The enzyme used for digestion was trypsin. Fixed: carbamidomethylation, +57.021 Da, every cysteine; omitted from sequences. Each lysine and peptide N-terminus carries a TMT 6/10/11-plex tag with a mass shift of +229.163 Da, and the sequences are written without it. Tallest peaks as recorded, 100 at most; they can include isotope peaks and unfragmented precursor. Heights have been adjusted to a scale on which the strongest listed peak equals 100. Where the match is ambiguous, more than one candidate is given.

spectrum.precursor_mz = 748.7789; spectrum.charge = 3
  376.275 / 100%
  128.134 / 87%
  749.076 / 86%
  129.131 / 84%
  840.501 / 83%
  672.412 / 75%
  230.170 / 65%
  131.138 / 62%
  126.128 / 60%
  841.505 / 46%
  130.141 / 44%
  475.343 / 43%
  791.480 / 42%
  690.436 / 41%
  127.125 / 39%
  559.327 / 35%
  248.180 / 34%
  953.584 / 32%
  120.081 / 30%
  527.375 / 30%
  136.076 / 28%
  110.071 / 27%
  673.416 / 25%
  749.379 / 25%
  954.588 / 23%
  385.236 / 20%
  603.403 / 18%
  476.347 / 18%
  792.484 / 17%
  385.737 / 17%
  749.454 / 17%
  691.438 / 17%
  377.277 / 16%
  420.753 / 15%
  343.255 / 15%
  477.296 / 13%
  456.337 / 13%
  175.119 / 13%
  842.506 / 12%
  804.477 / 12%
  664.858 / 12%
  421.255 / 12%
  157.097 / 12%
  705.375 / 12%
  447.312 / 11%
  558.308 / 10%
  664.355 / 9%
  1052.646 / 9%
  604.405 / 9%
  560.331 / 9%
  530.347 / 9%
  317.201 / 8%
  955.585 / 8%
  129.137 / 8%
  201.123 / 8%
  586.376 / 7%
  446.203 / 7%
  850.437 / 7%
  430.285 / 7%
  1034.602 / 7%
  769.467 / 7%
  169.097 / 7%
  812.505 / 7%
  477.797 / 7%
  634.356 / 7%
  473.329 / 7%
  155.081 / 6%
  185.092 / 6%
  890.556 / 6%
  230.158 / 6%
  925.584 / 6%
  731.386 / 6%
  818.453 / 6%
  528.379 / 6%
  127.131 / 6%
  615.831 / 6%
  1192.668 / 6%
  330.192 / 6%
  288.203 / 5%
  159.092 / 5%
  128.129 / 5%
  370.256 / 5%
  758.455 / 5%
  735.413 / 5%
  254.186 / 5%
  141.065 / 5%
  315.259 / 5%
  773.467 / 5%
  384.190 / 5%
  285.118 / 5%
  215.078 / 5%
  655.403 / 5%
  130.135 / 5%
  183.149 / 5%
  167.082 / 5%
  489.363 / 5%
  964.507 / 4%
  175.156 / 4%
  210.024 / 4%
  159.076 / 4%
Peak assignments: 376.275 y1, 475.343 y2, 603.403 y3, 690.436 y4, 791.480 y5, 890.556 y6, 1034.602 y8, 1192.668 y10, 317.201 b1, 430.285 b2, 559.327 b3, 672.412 b4, 769.467 b5, 840.501 b6, 953.584 b7, 1052.646 b8, 586.376 y3-NH3, 773.467 y5-H2O, 812.505 a6, 925.584 a7, 141.065 int GT-H2O, 157.097 int VG, 159.076 int GT, 169.097 int PA, 201.123 int VT, 230.170 whole tag, 126.128 reporter, 127.125 reporter, 127.131 reporter, 128.129 reporter, 128.134 reporter, 129.131 reporter, 129.137 reporter, 130.135 reporter, 130.141 reporter, 131.138 reporter, 377.277 y1 isotope, 476.347 y2 isotope, 560.331 b3 isotope, 604.405 y3 isotope, 673.416 b4 isotope, 691.438 y4 isotope, 792.484 y5 isotope, 841.505 b6 isotope, 842.506 b6 2nd isotope, 954.588 b7 isotope, 955.585 b7 2nd isotope
Best match: SLELPAIVGTGSVTSQVK, 0.99
Modifications: only the fixed ones
Elemental formula: C94[13C]8H176N22[15N]2O31
Error: +0.3 ppm
Bond coverage: 15 of 17
Observed mass: 2243.315 Da
Order taken from the database: G9-T10, G11-S12